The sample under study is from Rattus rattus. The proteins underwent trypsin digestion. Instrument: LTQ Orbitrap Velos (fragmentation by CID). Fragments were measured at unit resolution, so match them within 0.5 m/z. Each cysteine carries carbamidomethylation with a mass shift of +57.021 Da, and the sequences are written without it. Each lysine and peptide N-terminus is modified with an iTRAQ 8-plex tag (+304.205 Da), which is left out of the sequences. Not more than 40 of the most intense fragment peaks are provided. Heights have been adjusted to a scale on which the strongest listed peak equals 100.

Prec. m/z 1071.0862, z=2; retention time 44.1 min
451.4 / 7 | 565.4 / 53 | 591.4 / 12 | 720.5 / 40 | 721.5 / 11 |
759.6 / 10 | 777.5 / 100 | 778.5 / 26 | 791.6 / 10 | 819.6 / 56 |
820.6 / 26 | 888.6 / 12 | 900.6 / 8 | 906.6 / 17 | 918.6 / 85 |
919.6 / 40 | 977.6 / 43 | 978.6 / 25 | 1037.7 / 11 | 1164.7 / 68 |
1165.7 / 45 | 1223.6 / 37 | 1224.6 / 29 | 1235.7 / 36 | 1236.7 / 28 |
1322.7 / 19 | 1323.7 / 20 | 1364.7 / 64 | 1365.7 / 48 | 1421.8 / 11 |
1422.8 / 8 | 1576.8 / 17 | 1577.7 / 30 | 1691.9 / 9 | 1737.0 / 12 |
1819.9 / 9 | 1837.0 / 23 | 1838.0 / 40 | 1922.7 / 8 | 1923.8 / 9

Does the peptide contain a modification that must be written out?
No, there is none to report.

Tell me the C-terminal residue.
K, that is, lysine.

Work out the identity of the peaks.
451.4  y1
565.4  y2
777.5  y4
906.6  y5
977.6  y6
1223.6  y8
1322.7  y9
1421.8  y10
591.4  b3
720.5  b4
819.6  b5
918.6  b6
1164.7  b8
1235.7  b9
1364.7  b10
1576.8  b12
888.6  y5-H2O
900.6  b6-H2O
1037.7  a7
721.5  b4 iso1
778.5  y4 iso1
820.6  b5 iso1
919.6  b6 iso1
978.6  y6 iso1
1165.7  b8 iso1
1224.6  y8 iso1
1236.7  b9 iso1
1365.7  b10 iso1
1422.8  y10 iso1

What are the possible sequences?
{"TGQEVVFVAEPDNK": "99%"}

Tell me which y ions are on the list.
y1, y2, y4, y5, y6, y8, y9 and y10.